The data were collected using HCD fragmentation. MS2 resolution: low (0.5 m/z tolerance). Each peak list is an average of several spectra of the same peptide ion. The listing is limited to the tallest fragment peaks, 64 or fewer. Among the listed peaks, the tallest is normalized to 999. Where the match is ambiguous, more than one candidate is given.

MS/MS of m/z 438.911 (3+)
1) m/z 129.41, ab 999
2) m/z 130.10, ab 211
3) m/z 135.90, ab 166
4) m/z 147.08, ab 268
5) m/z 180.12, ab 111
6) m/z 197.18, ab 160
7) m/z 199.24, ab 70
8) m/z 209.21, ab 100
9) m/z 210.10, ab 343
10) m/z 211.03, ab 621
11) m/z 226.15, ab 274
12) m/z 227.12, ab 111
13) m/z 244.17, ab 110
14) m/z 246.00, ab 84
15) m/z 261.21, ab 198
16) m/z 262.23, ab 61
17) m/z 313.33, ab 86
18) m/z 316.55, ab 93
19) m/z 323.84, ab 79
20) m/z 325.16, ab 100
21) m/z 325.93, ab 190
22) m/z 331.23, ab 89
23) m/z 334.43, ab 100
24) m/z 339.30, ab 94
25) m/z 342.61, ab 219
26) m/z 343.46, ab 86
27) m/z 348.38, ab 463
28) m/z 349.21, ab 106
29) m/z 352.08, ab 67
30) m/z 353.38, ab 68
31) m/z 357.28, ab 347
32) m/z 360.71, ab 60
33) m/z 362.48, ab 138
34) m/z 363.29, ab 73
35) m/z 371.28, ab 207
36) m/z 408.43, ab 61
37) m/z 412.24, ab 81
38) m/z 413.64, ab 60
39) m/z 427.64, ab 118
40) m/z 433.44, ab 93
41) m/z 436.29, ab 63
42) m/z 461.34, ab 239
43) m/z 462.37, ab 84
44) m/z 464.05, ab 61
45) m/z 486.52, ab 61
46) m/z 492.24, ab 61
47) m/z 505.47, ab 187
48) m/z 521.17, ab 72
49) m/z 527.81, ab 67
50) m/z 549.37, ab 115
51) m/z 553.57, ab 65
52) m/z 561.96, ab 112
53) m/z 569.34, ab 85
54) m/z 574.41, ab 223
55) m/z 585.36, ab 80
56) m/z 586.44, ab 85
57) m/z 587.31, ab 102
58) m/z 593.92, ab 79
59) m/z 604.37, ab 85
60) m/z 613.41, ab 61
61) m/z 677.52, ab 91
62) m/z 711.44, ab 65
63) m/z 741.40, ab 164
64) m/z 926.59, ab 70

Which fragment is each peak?
mz,ion
130.10,y(1)-NH3
147.08,y(1)
244.17,y(2)-NH3
261.21,y(2)
331.23,y(3)-NH3
348.38,y(3)
371.28,b(6)++ or b(3)-H2O
427.64,b(7)++
461.34,y(4)
462.37,y(4) isotope
464.05,y(8)++
527.81,b(9)++
574.41,y(5)
593.92,y(10)++
604.37,b(5)
711.44,y(6)
741.40,b(6)
926.59,y(8)

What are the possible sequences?
KLM[Oxidation]NTHLLSNK [99%]

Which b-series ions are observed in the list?
b5, b6, b7 and b9.

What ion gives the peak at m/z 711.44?
m/z 711.44, ion y(6), the last 6 residues (HLLSNK), charge 1+.

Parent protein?
Cytochrome P450 71C3 (CYP71C3, P93703), residues 156 to 166.